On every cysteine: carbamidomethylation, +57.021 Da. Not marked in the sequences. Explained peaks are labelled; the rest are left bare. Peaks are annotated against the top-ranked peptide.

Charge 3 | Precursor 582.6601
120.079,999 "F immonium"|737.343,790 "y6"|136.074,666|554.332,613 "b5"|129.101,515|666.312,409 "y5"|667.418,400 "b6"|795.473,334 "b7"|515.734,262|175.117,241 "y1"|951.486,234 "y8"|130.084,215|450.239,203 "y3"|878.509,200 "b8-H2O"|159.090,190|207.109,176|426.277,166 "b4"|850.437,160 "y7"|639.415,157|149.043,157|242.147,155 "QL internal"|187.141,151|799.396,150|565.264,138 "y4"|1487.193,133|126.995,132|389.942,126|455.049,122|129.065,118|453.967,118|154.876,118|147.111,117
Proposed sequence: RLGVQLQTIATDFQR
Match confidence: almost certain
Mass error: +0.0 ppm; Cleavages seen: 10 of 14; Measured neutral mass: 1744.958 Da; Residues the ladder does not order: R1-V4, F13-Q14

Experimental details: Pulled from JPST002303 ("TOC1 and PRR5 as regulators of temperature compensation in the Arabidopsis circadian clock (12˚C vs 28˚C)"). Sample: Arabidopsis thaliana. The sample was digested using trypsin. Instrument used: Orbitrap Exploris 480. Fragmentation used: HCD.